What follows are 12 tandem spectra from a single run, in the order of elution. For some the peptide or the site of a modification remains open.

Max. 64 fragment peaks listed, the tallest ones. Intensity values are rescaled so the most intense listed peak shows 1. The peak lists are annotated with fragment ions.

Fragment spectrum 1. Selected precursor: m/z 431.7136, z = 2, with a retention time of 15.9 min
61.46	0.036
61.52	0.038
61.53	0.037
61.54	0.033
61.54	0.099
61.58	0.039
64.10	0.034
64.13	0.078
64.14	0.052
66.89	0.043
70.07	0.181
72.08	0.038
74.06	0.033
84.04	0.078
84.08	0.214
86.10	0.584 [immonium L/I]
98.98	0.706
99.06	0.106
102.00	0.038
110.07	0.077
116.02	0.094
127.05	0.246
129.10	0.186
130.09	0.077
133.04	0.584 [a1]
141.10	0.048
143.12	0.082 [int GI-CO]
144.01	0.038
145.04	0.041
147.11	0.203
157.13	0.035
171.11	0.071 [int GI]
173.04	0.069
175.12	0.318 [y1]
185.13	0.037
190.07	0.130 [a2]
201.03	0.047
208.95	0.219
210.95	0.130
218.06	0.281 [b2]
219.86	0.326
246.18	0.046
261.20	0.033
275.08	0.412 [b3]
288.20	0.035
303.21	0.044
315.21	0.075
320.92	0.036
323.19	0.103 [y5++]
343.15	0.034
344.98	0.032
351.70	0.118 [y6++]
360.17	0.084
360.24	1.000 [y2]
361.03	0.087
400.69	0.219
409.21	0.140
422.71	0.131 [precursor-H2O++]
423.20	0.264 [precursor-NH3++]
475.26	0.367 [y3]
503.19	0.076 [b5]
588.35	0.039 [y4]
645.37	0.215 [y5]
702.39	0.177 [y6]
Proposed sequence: C(+57.02)GGIDK(+57.02)R
Certainty: 75%
Alternatives: another sequence or form, probability 25%

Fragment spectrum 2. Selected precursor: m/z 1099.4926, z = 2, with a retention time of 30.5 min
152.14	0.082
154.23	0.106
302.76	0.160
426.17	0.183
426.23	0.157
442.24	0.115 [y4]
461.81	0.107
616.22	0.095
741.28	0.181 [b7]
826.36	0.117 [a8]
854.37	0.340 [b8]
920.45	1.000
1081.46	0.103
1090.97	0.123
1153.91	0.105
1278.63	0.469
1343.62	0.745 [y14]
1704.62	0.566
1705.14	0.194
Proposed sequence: SESEGNHLPQSSSSGAAETGHK as its M+1 isotope
Certainty: 60%
Alternatives: another sequence or form, probability 40%

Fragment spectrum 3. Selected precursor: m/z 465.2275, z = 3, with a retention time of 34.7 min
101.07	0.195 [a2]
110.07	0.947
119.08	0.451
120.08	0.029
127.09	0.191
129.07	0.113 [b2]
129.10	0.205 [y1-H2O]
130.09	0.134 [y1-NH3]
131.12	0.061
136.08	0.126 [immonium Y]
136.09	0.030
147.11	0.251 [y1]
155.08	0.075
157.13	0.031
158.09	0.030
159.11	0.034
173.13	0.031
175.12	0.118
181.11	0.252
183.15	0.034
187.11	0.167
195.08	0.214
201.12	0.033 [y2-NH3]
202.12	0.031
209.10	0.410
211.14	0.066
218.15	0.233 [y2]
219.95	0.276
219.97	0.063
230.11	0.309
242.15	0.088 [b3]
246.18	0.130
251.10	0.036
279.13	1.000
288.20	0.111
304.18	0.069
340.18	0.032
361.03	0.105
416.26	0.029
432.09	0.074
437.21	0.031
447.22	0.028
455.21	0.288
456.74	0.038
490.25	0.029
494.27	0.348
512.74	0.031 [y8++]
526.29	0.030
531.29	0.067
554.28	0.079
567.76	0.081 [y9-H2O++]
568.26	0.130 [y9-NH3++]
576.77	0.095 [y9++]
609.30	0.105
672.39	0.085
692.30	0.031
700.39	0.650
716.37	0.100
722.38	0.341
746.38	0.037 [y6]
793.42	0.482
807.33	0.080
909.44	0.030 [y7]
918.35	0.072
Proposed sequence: GALQDYQERN(+0.98)AK
Certainty: 90%
Alternatives: GALQDYQ(+0.98)ERNAK, probability 10%
Molecular formula: C58H92N18O22

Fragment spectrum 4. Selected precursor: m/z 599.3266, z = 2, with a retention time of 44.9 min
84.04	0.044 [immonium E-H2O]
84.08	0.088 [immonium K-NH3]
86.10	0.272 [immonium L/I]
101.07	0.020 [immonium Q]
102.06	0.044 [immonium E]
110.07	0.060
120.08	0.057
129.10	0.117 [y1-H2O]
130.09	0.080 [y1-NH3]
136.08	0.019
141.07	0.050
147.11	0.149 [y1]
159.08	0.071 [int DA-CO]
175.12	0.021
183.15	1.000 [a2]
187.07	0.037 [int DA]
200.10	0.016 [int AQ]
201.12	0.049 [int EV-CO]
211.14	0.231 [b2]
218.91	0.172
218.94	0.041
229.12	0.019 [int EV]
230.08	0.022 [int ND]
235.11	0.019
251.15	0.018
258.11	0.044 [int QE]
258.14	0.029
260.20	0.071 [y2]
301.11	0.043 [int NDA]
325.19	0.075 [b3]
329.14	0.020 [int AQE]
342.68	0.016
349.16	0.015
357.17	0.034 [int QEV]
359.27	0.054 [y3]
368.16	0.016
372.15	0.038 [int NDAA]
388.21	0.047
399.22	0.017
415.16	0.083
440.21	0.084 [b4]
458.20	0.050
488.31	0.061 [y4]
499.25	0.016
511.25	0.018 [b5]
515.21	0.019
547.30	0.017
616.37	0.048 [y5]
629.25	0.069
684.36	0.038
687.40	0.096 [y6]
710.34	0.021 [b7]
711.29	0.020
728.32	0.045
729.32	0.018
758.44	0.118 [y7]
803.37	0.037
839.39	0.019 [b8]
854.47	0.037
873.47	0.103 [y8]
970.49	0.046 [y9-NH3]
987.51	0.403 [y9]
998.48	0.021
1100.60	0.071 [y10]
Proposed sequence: PINDAAQEVIK
Certainty: 99%
Molecular formula: C52H88N14O18

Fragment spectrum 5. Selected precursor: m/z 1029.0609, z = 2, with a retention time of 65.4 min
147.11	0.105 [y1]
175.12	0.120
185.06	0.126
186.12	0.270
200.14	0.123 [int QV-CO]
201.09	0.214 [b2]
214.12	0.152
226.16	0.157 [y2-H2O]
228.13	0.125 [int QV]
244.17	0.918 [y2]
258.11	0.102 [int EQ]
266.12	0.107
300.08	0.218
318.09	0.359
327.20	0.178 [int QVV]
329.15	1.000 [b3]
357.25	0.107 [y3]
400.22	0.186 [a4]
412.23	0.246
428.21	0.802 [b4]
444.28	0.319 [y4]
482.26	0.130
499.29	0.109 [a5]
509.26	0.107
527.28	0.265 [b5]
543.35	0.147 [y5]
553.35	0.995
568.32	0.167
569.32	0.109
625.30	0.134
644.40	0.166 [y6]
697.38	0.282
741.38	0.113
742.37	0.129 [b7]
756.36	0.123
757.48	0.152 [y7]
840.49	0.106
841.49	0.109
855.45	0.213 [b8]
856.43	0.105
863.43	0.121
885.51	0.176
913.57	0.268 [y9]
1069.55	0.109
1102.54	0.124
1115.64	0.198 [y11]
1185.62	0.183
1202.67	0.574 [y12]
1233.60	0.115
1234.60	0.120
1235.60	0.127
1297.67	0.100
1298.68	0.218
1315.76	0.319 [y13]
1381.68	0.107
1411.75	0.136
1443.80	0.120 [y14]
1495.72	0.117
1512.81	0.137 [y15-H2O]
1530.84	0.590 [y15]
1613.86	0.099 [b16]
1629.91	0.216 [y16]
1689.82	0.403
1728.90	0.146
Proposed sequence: AEQVVSQLSSDGVLTVSIPK
Certainty: 99%
Molecular formula: C89H153N23O32

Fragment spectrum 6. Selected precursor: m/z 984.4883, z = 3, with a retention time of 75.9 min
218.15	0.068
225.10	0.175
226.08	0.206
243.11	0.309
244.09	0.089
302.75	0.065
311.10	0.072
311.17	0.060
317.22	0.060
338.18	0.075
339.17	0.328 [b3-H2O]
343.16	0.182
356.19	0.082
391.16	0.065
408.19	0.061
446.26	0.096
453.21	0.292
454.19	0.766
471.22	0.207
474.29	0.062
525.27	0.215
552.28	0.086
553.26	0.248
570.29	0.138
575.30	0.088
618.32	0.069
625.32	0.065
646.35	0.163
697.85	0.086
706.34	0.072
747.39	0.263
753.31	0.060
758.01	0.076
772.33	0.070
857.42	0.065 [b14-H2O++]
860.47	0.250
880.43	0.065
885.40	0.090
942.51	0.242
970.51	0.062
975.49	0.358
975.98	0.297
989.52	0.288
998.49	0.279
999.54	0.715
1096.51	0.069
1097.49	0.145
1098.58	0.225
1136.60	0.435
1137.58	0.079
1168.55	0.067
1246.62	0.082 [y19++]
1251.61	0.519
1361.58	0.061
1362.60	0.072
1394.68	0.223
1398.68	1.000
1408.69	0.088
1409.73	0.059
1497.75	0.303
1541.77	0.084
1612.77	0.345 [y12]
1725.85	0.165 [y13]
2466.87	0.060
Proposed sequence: QIDTNPHFRDLQEHIEWC(+57.02)QNKLK as its M+2 isotope
Certainty: 55%
Alternatives: another sequence or form, probability 45%

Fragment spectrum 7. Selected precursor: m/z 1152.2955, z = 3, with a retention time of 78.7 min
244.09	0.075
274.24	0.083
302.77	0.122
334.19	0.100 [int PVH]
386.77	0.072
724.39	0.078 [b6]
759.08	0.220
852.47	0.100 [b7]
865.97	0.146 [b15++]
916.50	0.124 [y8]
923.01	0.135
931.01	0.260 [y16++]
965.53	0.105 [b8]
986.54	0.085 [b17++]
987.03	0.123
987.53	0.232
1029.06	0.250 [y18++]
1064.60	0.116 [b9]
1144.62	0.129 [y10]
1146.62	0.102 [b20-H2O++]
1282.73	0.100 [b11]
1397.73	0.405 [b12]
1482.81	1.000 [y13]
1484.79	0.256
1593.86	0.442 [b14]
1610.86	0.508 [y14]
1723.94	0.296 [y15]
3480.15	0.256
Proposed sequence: KPEQLQQLVAFDPVHIQPLQLDLSGWQAVR as its M+1 isotope
Certainty: 90%
Molecular formula: C158H249N43O44

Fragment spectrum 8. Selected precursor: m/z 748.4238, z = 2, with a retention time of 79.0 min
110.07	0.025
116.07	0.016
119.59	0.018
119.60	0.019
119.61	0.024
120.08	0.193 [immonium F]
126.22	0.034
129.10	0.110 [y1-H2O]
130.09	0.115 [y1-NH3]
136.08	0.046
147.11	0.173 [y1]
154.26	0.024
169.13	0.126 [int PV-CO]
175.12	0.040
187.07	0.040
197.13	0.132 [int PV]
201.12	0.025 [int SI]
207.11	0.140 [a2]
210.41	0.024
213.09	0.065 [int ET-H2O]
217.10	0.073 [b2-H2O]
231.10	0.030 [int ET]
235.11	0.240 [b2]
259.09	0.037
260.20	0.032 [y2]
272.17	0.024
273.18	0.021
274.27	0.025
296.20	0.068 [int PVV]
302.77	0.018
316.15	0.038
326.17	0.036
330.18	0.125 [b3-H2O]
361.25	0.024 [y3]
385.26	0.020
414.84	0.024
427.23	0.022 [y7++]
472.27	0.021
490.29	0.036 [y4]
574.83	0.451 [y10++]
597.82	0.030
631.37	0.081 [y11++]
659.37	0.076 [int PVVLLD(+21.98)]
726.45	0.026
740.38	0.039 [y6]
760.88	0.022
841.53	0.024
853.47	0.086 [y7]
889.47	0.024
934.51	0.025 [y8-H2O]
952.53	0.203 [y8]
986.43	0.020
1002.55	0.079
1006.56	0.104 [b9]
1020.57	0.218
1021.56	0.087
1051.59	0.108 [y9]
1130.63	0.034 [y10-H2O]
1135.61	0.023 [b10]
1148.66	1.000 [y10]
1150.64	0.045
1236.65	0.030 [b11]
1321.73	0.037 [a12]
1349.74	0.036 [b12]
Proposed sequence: FSIPVVLLDETLK with a sodium ion in place of a proton (+21.982 Da) (unlocalised)
Certainty: 90%

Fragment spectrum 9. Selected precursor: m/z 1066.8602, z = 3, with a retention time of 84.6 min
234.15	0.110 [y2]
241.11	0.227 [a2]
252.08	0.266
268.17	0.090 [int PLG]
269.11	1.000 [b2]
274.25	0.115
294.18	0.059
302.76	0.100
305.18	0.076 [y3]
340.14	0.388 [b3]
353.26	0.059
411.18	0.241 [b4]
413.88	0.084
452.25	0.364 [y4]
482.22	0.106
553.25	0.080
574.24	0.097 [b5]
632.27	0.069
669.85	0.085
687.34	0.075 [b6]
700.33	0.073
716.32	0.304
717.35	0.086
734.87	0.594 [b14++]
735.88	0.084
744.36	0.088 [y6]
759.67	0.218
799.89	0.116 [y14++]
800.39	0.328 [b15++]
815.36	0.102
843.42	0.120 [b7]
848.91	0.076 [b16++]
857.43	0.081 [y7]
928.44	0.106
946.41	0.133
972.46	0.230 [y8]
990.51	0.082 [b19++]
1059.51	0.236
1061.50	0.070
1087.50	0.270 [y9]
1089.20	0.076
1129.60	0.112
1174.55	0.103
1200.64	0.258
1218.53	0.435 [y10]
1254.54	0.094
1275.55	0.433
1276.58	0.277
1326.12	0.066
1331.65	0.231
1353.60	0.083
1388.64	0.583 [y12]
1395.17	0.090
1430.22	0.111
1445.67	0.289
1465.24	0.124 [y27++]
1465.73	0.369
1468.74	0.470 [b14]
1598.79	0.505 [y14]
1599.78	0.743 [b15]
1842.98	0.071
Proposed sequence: MHAAYIRPGGVSLDMPLGLMDDIYEFASK as its M+1 isotope
Certainty: 99%
Molecular formula: C143H221N35O42S3

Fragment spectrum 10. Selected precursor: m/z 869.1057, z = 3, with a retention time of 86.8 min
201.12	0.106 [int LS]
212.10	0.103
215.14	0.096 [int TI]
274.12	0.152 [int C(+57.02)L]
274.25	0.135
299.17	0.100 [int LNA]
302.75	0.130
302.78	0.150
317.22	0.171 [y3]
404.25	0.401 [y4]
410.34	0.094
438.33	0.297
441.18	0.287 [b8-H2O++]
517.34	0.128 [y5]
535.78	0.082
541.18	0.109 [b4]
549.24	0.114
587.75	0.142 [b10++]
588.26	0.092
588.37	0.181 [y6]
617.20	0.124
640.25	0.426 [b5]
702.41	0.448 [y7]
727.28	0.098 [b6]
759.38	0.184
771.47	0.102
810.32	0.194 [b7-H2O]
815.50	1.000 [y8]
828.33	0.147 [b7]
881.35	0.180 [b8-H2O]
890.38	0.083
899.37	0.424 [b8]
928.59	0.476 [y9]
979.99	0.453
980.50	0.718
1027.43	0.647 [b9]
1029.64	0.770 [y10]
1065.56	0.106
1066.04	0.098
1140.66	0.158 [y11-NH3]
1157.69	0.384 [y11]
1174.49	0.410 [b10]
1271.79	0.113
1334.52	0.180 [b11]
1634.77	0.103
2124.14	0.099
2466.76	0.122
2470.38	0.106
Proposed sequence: HENC(+57.02)VSTAQFC(+57.02)LQTILNALSGLK as its M+1 isotope
Certainty: 99%
Molecular formula: C111H182N32O36S2

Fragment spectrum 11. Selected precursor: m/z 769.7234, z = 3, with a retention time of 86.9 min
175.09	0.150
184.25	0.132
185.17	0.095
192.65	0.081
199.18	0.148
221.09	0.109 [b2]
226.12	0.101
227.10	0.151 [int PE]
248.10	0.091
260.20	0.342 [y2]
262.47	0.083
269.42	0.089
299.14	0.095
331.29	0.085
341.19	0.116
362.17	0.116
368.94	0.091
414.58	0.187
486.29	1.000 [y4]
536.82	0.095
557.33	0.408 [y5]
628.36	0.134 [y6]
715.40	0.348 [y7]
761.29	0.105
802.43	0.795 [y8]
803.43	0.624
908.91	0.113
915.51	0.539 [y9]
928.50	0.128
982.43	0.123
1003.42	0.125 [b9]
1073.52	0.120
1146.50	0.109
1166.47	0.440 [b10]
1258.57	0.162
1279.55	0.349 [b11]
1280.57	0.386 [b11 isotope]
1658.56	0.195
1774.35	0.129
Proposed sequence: YGSPANDLYYLILSSAAPELK plus a sodium ion in place of a proton (+21.982 Da), site not determined
Certainty: 90%

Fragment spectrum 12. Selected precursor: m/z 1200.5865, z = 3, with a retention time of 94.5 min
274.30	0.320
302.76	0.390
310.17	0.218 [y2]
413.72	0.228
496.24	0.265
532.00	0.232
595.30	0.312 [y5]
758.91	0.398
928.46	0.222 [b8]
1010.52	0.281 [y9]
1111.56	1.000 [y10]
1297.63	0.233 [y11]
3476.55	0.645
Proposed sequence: ITQDLEN(+0.98)IINDGLVNYEEDLWTTTNVVADYK
Certainty: 35%
Alternatives: ITQ(+0.98)DLENIINDGLVNYEEDLWTTTNVVADYK, probability 10%; ITQDLENIINDGLVNYEEDLWTTTNVVADYK as its M+1 isotope, probability 10%; another sequence or form, probability 45%

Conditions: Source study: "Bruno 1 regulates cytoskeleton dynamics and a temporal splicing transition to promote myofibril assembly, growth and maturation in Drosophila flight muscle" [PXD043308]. Species sampled: Drosophila melanogaster. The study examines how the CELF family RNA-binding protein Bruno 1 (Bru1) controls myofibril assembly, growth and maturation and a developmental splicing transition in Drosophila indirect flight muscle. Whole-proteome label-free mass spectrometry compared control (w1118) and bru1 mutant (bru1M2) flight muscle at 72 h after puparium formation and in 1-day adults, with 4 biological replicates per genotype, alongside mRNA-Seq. Dissected flight muscle (30 flies per sample) processed with iST kit (trypsin); peptides separated on 25 cm C18 nanoLC column, 100 min gradient; Q Exactive HF, data-dependent top-10 acquisition, label-free. Conditions of this sample: material: flight muscle. The proteins had been digested by trypsin. Tandem mass spectra were obtained on Q Exactive HF by means of HCD fragmentation.